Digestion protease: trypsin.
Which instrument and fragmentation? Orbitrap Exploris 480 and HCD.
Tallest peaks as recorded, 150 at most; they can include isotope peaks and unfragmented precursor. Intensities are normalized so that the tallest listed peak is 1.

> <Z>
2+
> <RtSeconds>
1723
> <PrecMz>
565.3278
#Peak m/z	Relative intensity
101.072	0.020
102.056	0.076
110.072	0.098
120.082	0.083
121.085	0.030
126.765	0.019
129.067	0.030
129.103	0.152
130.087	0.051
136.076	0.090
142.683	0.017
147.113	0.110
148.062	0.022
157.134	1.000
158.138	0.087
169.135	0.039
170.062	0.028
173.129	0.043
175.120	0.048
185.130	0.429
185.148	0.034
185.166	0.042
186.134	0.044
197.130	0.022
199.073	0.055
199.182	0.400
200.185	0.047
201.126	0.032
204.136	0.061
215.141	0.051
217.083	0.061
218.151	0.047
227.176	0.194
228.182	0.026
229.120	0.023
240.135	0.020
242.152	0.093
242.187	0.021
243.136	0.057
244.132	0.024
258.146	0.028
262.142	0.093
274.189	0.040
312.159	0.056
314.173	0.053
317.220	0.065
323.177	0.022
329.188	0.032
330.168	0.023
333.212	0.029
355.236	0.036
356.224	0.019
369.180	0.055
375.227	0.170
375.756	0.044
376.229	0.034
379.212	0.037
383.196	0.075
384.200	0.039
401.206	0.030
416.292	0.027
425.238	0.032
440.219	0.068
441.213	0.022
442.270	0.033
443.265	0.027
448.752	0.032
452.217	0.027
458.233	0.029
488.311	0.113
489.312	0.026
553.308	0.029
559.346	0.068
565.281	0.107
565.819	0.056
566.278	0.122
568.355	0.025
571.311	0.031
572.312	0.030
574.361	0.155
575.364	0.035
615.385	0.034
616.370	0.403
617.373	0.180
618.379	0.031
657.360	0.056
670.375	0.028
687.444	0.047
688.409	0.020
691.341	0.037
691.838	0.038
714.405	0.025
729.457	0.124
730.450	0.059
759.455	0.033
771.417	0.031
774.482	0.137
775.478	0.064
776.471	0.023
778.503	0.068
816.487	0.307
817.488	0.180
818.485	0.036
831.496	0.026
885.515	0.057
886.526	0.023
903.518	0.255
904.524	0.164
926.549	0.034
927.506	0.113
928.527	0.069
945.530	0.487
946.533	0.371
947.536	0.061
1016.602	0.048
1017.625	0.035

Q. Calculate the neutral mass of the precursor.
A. 1128.641 Da, from (m/z − 1.00728) × 2.

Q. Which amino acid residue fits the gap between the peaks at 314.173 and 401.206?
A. Observed difference: 87.033. Matching residue: serine (S). Residue mass: 87.032.

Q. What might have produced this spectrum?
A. AIESIGAILDK (almost certain, 99%)

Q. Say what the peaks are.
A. a2 157.134; y9 945.530; b2 185.130; y6 616.370; int. IL-CO 199.182; y9 iso1 946.533; y8 816.487; int. IL 227.176; y6 iso1 617.373; y8 iso1 817.488; y3 375.227; y1-H2O 129.103; y7 729.457; y4 488.311; y1 147.113; int. IGA 242.152; y2 262.142; a2 iso1 158.138; imm. E 102.056; b4-H2O 383.196; y5 559.346; int. ES 217.083; y9 iso2 947.536; int. IE 243.136; int. IES-H2O 312.159; int. ES-H2O 199.073; b3 314.173; y1-NH3 130.087; int. IE-CO 215.141; int. IL-CO iso1 200.185; b2 iso1 186.134; int. SI-CO 173.129; b4-H2O iso1 384.200; int. IGAI 355.236; y8 iso2 818.485; y3 iso1 376.229; int. SI 201.126; b6 571.311; y6 iso2 618.379; int. GA 129.067; b4 401.206; int. SIG 258.146; y4 iso1 489.312; int. IL iso1 228.182; y2-H2O 244.132; int. IES 330.168; int. LD 229.120; int. GA-CO 101.072; int. SIG-H2O 240.135; y7-H2O++ 356.224

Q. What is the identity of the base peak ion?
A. The ion observed at m/z 157.134 is a2. It represents the first 2 residues (AI), charge 1+, minus CO.

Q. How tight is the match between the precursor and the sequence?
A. theoretical_mz=565.3268; error=+1.8 ppm.

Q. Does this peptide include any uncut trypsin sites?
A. There are none.

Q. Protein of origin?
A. RsbT co-antagonist protein RsbRD, N-terminal domain (DEACI_0671, A0A8S0WED7), residues 2 to 12.